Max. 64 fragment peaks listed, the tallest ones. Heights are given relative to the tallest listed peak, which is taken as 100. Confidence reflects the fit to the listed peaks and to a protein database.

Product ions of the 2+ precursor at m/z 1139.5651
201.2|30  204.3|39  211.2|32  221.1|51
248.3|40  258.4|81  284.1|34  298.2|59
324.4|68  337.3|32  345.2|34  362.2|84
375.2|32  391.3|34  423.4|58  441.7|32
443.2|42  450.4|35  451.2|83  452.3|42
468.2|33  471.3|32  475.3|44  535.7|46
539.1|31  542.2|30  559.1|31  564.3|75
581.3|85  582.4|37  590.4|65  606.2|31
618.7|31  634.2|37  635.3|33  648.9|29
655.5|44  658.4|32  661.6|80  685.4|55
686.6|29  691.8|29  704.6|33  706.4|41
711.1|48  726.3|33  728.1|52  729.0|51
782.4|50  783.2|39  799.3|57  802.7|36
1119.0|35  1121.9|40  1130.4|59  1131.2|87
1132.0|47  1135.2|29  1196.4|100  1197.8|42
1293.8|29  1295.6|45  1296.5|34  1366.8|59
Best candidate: QEPLLFALAVC(cam)SQC(cam)ADINTK 99%
Modifications: carbamidomethylation on C11 and carbamidomethylation on C14; Elemental formula: C98H160N26O32S2; Calculated monoisotopic mass: 2277.1133 Da; Matched intensity: 35%; Backbone bonds with an ion: 11 of 19; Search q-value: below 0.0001; Protein match: RNA-binding protein Ro60 (RO60, O08848); Protein positions: 89-108; Precursor neutral mass: 2277.116 Da; Order not fixed by the main ion series: Q1-L4, F6-A7, C11-C14, T19-K20
Matched peaks: 248.3 is y2+ | 362.2 is y3+ | 475.3 is y4+ | 590.4 is y5+ | 661.6 is y6+ | 1196.4 is y10+ | 1295.6 is y11+ | 1366.8 is y12+ | 468.2 is b4+ | 581.3 is b5+ | 799.3 is b7+ | 451.2 is b4-NH3+ | 564.3 is b5-NH3+ | 782.4 is b7-NH3+ | 1130.4 is p-H2O++ | 582.4 is b5+ 13C | 1296.5 is y11+ 13C

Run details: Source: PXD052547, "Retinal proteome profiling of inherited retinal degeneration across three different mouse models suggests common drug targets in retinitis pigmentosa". organism=Mus musculus. Conditions of this sample: material: retina; genotype: RhoP23H/WT heterozygous; health: retinitis pigmentosa model (autosomal dominant). Enzyme used for proteolysis: trypsin. Acquired on Orbitrap Fusion Lumos with HCD. MS2 resolution: low (0.5 m/z tolerance).